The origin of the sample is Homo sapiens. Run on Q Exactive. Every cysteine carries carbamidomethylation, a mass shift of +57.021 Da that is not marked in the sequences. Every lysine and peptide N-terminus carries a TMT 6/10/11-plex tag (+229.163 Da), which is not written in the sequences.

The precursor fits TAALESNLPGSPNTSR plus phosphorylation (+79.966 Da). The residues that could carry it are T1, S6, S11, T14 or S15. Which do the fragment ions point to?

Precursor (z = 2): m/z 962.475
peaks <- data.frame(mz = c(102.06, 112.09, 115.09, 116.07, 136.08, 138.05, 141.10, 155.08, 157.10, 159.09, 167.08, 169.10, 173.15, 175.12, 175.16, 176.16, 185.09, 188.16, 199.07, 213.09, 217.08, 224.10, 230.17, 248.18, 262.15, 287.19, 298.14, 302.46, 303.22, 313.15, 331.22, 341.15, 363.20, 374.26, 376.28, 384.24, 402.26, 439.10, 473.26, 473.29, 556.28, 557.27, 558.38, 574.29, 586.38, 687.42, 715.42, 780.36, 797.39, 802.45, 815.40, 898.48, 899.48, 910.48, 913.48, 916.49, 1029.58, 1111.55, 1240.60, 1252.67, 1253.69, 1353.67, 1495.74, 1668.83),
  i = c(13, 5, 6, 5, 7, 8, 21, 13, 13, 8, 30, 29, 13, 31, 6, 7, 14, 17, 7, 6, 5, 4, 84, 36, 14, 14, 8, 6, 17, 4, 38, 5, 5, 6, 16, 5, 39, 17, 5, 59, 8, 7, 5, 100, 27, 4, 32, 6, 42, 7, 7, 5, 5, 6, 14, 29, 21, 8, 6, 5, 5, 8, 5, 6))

Assigned site S11: TAALESNLPGS(ph)PNTSR. Looking at y3 at 363.20 and y5 at 574.29, the match is with S11, not with T14. The fragment evidence, y2 at 262.15, y3 at 363.20 and y5 at 574.29, agrees with S11 but not with S15. b6 at 802.45, b7 at 916.49 and b8 at 1029.58: consistent with S11, not with S6.

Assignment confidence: confident
Fragment matches:
m/z 574.29: y5
m/z 230.17: intact tag
m/z 473.29: b3
m/z 402.26: b2
m/z 331.22: b1
m/z 715.42: b5
m/z 175.12: y1
m/z 916.49: b7
m/z 586.38: b4
m/z 1029.58: b8
m/z 303.22: a1
m/z 262.15: y2
m/z 913.48: prec-H3PO4²⁺
m/z 155.08: internal PG
m/z 102.06: imm(E)
m/z 1111.55: y11-H3PO4
m/z 556.28: y5-H2O
m/z 1353.67: y13-H3PO4
m/z 802.45: b6
m/z 557.27: y5-NH3
m/z 199.07: internal ES-H2O
m/z 374.26: a2
m/z 910.48: y9-H3PO4
m/z 1240.60: y12-H3PO4
m/z 899.48: b7-H2O isotope
m/z 898.48: b7-H2O
m/z 558.38: a4
m/z 112.09: imm(R-NH3)
m/z 363.20: y3
m/z 217.08: internal ES
m/z 1252.67: b11-H3PO4
m/z 384.24: b2-H2O
m/z 1253.69: b11-H3PO4 isotope
m/z 313.15: internal PNT
m/z 687.42: a5